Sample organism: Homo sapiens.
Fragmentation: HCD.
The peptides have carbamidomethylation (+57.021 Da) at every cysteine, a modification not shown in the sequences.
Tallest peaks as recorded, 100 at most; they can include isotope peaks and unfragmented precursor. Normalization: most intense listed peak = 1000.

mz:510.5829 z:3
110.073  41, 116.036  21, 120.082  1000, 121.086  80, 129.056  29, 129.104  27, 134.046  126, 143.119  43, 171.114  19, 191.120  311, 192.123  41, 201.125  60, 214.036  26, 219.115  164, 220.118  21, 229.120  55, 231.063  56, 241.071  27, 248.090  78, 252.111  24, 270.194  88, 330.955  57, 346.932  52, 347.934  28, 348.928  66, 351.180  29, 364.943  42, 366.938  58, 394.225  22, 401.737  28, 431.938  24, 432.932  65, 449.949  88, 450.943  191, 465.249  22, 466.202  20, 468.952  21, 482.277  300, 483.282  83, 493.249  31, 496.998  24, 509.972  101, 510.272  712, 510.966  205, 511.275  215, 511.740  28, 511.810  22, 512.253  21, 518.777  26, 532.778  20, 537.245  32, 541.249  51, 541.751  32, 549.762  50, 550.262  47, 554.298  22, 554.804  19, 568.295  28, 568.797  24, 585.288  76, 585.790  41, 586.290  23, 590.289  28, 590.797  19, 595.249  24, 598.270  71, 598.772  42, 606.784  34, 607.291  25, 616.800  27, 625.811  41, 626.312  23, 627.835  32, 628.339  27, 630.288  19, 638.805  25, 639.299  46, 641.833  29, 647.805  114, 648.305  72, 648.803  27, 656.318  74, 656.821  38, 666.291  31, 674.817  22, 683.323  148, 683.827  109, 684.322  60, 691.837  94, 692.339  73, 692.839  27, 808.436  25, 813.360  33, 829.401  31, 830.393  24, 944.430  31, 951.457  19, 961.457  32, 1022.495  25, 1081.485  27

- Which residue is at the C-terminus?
  D (aspartate).

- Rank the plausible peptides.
  FAVNHDEKLDLND (confidence 0.99)

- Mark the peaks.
    110.073 Imm-H
  116.036 y_1-H2O
  120.082 Imm-F
  121.086 Imm-F 13C
  134.046 y_1
  143.119 internal-AV-CO
  171.114 internal-AV
  191.120 a_2
  192.123 a_2 13C
  201.125 internal-LD-CO
  219.115 b_2
  220.118 b_2 13C
  229.120 internal-LD
  231.063 y_2-NH3
  248.090 y_2
  252.111 internal-NH
  351.180 internal-VNH
  541.249 y_9-NH3++
  541.751 y_9-NH3++ 13C
  549.762 y_9++
  550.262 y_9++ 13C
  585.288 b_10++
  585.790 b_10++ 13C
  586.290 b_10++ 13C2
  598.270 y_10-NH3++
  598.772 y_10-NH3++ 13C
  606.784 y_10++
  641.833 b_11++
  647.805 y_11-NH3++
  648.305 y_11-NH3++ 13C
  648.803 y_11-NH3++ 13C2
  656.318 y_11++
  656.821 y_11++ 13C
  683.323 y_12-NH3++
  683.827 y_12-NH3++ 13C
  691.837 y_12++
  692.339 y_12++ 13C
  692.839 y_12++ 13C2
  813.360 b_7
  829.401 y_7-NH3
  944.430 y_8-NH3
  961.457 y_8
  1081.485 y_9-NH3

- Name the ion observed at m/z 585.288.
  Peak m/z 585.288 -> b_10++: the first 10 residues (FAVNHDEKLD), charge 2+.

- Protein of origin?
  Rho GTPase-activating protein 12 (ARHGAP12, Q8IWW6), residues 705 to 717.

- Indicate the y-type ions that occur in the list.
  y1, y2, y8, y9, y10, y11 and y12.

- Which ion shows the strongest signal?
  The signal at m/z 120.082 corresponds to Imm-F, namely the immonium ion of phenylalanine.